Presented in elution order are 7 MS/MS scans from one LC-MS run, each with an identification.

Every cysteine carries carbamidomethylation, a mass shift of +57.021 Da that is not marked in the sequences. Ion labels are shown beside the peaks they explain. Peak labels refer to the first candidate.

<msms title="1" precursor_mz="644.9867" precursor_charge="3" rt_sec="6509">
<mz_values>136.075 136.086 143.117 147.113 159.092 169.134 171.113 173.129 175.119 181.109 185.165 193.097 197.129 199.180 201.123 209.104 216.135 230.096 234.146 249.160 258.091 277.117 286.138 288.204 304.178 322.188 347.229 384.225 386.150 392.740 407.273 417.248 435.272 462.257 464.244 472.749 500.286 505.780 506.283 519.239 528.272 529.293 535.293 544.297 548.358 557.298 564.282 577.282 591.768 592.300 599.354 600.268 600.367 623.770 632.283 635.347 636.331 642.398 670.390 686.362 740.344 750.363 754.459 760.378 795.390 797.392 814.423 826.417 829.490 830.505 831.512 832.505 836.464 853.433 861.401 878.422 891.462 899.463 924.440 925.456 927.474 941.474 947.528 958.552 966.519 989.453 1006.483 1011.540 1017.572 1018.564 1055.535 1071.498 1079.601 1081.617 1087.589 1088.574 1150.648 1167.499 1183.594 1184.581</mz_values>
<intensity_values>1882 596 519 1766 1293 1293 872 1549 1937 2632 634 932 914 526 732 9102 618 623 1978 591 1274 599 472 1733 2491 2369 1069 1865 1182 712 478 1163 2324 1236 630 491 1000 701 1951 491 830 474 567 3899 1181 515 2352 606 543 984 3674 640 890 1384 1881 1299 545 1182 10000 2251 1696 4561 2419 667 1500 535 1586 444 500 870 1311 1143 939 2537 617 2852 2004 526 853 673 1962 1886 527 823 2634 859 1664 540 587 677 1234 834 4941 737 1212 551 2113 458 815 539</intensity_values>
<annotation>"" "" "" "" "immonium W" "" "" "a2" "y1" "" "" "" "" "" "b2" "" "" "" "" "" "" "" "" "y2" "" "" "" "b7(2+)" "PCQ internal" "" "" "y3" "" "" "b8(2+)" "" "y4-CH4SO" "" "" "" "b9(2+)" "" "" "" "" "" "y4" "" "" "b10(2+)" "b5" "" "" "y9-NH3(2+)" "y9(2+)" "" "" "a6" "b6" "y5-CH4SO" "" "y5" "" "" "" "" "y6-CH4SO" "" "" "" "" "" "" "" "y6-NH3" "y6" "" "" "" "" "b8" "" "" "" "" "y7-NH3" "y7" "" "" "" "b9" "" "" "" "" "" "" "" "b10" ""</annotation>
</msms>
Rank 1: LSRLEAPCQQWM[+15.9949]ELR
Confidence: 99%
Apparently also in the isolation window: HALIIYDDLSK/2 at m/z 644.35, with y1 147.113, b2 209.104, y2 234.146, b3 322.188, y3 347.229, b4 435.272, y4 462.257, b5 548.358, y5 577.282, y6 740.344, y7 853.433, b8 941.474, y8 966.519, y9 1079.601

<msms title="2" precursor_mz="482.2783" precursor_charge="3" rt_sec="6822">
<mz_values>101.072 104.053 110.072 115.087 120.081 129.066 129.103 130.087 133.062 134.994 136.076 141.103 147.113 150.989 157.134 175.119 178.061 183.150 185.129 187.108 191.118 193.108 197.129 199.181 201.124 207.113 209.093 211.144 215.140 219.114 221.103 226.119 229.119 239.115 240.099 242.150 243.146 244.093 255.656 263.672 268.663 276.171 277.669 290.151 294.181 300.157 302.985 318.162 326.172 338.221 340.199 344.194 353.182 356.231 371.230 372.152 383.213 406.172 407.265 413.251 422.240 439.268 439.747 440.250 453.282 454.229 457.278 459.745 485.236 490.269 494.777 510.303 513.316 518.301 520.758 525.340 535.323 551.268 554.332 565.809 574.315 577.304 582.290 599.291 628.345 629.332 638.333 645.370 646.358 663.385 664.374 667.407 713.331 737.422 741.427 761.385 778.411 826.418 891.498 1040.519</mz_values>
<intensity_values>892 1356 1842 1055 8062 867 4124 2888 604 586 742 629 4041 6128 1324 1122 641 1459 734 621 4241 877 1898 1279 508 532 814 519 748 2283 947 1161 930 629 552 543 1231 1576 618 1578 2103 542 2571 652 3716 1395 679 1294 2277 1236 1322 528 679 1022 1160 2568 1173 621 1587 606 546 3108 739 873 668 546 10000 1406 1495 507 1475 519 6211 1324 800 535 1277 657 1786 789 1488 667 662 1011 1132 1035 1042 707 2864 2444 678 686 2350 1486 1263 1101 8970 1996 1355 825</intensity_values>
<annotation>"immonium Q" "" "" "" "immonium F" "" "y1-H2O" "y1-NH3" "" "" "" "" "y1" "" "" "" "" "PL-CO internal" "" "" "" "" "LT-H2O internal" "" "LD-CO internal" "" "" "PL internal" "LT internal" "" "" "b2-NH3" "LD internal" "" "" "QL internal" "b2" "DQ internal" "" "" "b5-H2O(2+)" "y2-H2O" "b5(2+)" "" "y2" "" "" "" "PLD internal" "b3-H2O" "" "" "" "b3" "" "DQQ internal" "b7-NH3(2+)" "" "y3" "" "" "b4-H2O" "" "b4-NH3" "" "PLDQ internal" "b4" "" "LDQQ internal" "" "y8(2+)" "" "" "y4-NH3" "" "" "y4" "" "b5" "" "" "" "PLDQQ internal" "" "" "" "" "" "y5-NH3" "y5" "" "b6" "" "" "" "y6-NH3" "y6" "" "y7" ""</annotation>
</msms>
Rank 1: NKLTPLDQQLFK
Confidence: 99%
Apparently also in the isolation window: AFALDVINSAHER/3 at m/z 481.58, with y1 175.119, b2 219.114, b3 290.151, y5 599.291, y6 713.331, y7 826.418, y9 1040.519

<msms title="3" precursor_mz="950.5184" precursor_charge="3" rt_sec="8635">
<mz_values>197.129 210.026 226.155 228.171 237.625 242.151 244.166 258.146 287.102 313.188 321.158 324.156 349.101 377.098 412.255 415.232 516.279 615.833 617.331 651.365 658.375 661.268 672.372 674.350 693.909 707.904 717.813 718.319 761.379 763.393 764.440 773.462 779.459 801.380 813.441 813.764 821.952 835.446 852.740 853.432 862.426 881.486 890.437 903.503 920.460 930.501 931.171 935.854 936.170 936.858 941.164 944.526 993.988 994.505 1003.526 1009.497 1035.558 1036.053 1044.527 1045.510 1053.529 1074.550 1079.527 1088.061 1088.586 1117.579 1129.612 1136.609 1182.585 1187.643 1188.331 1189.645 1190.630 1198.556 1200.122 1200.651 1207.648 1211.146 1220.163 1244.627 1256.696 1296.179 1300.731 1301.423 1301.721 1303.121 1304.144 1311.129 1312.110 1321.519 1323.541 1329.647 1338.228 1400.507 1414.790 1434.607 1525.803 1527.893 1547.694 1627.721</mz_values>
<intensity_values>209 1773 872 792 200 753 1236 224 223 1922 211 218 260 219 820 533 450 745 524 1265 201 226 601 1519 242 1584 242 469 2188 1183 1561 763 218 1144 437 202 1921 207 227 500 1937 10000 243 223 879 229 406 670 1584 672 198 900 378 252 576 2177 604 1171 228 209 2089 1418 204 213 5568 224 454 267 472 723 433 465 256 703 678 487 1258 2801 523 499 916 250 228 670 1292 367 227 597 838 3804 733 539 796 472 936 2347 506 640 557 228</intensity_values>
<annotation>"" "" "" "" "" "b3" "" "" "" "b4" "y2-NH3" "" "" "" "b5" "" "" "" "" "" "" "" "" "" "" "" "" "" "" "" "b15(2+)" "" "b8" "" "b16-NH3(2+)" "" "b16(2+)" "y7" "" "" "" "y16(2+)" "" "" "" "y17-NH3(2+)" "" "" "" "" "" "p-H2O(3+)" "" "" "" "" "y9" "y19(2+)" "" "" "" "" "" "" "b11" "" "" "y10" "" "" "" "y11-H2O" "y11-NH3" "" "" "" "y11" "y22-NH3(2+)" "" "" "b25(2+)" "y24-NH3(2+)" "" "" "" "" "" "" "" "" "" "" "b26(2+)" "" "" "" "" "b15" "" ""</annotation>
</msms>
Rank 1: AAVAVPNRPPDAVLRDATSLNQAALYR
Confidence: 95%

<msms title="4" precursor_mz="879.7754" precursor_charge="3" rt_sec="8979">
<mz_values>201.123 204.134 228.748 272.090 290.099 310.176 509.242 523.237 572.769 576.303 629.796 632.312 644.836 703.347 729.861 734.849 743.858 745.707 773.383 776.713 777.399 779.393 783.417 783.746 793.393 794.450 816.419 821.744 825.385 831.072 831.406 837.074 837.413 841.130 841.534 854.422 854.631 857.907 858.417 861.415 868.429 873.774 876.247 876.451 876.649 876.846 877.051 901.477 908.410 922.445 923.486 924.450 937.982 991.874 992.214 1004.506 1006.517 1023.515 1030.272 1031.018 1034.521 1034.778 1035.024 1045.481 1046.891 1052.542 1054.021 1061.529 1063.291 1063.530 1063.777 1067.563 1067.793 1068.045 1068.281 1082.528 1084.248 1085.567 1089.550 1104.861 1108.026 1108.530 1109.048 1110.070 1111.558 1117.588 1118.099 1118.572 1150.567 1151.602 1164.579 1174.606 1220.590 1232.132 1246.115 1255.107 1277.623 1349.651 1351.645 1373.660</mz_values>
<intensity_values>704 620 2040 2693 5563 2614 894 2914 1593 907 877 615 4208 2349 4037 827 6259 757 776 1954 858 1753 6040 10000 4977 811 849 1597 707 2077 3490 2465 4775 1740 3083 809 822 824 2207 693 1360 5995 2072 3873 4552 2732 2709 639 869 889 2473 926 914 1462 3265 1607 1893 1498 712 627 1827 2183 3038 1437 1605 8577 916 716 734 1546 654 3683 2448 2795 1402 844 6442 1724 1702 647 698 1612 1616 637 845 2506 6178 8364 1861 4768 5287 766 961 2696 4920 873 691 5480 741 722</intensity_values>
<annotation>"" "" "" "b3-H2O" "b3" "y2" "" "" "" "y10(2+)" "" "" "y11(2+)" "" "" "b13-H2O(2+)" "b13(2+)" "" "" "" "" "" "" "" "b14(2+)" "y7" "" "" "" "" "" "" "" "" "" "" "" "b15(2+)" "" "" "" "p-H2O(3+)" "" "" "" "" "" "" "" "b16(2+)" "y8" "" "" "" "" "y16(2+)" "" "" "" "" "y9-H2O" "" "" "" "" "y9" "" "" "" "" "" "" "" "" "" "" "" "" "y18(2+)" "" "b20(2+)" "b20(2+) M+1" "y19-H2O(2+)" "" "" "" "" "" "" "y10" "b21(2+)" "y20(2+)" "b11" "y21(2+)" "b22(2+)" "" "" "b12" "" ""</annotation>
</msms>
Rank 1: SSDLGGLWRFTEHVEEGRASLYK
Confidence: 99%

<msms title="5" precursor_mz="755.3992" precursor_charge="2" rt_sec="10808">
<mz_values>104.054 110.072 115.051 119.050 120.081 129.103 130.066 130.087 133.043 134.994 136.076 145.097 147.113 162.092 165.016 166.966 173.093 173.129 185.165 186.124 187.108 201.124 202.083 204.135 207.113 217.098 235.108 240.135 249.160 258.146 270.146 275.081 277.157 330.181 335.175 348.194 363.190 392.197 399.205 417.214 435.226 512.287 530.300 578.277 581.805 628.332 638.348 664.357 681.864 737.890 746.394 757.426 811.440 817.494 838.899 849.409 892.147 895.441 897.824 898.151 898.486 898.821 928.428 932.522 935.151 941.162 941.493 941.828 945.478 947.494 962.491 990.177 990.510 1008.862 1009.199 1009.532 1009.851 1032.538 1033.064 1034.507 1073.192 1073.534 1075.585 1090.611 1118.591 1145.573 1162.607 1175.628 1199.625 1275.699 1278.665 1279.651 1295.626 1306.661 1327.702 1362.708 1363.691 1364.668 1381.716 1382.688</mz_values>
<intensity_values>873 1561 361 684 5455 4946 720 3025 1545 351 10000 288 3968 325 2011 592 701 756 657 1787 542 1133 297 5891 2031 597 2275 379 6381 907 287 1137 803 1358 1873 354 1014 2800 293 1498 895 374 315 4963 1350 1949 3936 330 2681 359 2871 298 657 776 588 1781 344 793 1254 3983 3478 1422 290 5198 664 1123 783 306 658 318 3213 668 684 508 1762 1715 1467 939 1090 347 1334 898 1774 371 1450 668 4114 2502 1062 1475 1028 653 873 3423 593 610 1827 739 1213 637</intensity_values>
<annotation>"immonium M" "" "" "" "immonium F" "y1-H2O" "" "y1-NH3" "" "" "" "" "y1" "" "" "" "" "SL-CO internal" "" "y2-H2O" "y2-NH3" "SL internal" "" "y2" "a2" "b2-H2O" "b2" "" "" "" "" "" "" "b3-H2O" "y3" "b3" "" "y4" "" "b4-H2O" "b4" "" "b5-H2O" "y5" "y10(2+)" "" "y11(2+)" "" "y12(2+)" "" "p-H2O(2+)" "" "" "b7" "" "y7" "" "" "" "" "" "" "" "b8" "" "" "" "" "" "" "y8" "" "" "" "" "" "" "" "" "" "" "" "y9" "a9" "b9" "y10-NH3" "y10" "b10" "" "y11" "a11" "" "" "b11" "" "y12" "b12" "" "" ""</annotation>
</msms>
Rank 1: FSLSILRDWGMGK
Confidence: 99%

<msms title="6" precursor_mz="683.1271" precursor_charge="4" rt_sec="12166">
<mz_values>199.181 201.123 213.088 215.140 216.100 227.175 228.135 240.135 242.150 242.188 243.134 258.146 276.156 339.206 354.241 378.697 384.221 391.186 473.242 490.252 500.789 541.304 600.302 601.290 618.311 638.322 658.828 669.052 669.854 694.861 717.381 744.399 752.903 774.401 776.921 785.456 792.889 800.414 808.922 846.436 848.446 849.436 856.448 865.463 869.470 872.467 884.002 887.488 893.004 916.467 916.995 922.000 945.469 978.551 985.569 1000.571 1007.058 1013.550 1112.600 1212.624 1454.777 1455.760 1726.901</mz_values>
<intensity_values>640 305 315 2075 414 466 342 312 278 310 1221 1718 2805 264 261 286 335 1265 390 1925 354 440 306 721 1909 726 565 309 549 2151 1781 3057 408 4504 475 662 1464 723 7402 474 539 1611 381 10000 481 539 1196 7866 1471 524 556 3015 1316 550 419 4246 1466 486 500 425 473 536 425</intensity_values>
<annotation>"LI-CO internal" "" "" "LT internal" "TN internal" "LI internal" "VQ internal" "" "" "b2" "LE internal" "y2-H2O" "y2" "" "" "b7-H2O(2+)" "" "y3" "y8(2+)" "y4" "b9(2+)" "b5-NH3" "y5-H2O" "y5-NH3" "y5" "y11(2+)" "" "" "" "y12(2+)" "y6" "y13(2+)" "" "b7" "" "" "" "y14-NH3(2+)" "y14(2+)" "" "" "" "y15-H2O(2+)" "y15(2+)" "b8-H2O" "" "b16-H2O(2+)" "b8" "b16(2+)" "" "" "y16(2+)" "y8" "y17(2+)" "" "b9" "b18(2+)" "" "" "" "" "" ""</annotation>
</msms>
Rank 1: KLTTNTDLILEVLRSSPMVQVDEK
Confidence: 99%

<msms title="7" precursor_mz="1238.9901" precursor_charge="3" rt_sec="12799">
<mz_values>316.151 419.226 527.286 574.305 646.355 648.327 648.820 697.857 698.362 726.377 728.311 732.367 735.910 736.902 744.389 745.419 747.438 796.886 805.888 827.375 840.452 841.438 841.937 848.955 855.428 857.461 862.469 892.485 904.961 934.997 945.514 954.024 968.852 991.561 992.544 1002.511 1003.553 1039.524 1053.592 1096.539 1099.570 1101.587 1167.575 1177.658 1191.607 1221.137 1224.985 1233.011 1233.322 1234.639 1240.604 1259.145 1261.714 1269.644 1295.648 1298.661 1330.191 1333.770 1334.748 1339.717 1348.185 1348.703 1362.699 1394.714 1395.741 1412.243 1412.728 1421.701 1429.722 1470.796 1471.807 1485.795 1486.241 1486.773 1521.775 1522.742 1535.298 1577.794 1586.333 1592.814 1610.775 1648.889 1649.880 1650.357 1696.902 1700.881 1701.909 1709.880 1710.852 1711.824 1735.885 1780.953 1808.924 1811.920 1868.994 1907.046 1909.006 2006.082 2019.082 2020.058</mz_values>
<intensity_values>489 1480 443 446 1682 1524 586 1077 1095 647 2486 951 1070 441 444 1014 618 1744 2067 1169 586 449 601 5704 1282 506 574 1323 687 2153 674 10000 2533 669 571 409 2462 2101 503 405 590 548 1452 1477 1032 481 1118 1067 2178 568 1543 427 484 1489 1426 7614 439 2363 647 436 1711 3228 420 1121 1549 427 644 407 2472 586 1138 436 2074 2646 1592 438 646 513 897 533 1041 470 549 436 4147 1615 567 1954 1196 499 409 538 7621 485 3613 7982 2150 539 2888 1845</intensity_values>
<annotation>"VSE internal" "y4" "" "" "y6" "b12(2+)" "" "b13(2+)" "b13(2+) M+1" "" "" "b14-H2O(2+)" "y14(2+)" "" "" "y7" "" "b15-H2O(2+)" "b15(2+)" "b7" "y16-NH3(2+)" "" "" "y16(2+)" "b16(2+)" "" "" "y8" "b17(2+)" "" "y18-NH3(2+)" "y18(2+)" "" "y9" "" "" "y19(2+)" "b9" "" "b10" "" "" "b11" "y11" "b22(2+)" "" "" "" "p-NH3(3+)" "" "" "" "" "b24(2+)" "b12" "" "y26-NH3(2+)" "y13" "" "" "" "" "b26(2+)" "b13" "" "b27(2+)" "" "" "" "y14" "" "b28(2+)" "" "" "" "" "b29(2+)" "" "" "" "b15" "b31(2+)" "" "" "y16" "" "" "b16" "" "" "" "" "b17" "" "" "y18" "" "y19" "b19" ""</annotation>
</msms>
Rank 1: ASSFYRDVLGAQVSEVVPLPEHGVSVVFVNLGNTK
Confidence: 99%

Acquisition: The sample comes from Mus musculus. The study asks how the mRNA-binding protein CLUH organises mitochondrial metabolism in liver cells in response to nutrients. Label-free proteomics compared primary hepatocytes from liver-specific Cluh knockout mice and wild-type littermates, under basal glucose-rich medium and after 2 h of HBSS starvation. Recorded for this sample: material: primary hepatocytes; genotype: liver-specific Cluh knockout. Protease used: trypsin. Measured on Q Exactive (HCD).